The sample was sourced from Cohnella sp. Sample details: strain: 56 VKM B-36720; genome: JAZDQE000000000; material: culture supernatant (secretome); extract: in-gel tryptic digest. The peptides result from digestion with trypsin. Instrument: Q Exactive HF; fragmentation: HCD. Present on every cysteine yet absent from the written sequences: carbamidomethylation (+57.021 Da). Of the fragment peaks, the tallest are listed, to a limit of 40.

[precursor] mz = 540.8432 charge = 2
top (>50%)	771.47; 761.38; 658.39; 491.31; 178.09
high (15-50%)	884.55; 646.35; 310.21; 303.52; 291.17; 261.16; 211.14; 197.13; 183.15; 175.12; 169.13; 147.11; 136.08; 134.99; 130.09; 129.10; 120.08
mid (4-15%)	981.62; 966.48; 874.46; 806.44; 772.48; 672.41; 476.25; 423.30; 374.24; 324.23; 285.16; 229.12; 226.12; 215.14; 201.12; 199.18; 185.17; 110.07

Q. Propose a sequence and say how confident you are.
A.
1. VPLIGNIINK, 99%

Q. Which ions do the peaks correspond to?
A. y1-H2O = 129.10 | y1-NH3 = 130.09 | y1 = 147.11 | a2 = 169.13 | int PL-CO = 183.15 | b2 = 197.13 | int PL = 211.14 | y2 = 261.16 | int IGN = 285.16 | b3 = 310.21 | int PLI = 324.23 | y3 = 374.24 | b4 = 423.30 | y9++ = 491.31 | y6 = 658.39 | y7 = 771.47 | y8 = 884.55 | y9 = 981.62

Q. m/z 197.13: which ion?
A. That peak, m/z 197.13, is b2: the first 2 residues (VP), charge 1+.

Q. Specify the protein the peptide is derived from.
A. Type II secretion system protein (KB449_05070, A0ABT6TDA9, Cohnella hashimotonis), residues 39 to 48.